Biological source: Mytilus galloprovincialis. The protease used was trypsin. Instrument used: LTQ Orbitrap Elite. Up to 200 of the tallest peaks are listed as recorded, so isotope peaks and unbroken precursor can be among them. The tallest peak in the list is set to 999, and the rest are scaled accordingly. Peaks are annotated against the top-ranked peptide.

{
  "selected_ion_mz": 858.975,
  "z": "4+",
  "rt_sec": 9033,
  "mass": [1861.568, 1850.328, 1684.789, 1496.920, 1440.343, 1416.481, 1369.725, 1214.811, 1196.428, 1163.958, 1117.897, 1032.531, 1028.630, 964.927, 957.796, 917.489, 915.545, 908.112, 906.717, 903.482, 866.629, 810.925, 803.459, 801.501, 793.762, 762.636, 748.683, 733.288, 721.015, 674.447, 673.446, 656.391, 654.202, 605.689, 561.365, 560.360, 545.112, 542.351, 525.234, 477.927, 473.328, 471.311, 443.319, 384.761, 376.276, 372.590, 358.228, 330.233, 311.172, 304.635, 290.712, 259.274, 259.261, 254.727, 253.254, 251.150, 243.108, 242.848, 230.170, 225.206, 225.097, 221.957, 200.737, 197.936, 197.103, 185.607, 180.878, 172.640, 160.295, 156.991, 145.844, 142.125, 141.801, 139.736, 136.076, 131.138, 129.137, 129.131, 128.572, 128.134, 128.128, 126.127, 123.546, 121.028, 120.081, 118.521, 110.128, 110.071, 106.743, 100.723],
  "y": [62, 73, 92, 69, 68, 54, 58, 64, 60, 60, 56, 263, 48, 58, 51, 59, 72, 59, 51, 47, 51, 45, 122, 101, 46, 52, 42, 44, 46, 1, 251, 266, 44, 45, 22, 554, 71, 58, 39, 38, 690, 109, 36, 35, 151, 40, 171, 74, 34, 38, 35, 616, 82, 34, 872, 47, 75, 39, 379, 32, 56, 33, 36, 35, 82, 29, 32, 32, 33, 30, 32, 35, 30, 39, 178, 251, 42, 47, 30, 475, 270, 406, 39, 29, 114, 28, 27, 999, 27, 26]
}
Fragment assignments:
- 376.276: y1
- 473.328: y2
- 560.360: y3
- 673.446: y4
- 801.501: y5
- 915.545: y6
- 1028.630: y7
- 358.228: b1
- 471.311: b2
- 542.351: b3
- 656.391: b4
- 803.459: b5
- 1032.531: b8
- 330.233: a1
- 443.319: a2
- 197.103: int SH-CO
- 225.097: int SH
- 243.108: int NQ
- 251.150: int HL
- 110.071: immonium H
- 120.081: immonium F
- 136.076: immonium Y
- 230.170: tag ion
- 126.127: reporter ion
- 128.128: reporter ion
- 128.134: reporter ion
- 129.131: reporter ion
- 129.137: reporter ion
- 131.138: reporter ion
- 561.365: y3 M+1
- 674.447: y4 M+1
Top hit: (tmt)-QIANFGGDIK(tmt)DSEAYSHLLNQISPK(tmt), 0.99
Mods: a TMT 6/10/11-plex tag on the N-terminus, a TMT 6/10/11-plex tag on K10 and a TMT 6/10/11-plex tag on K25; Monoisotopic mass: 3431.8658 Da; Intensity explained: 61%; Bond coverage: 13 of 24; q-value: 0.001; Protein's organism: Mytilus galloprovincialis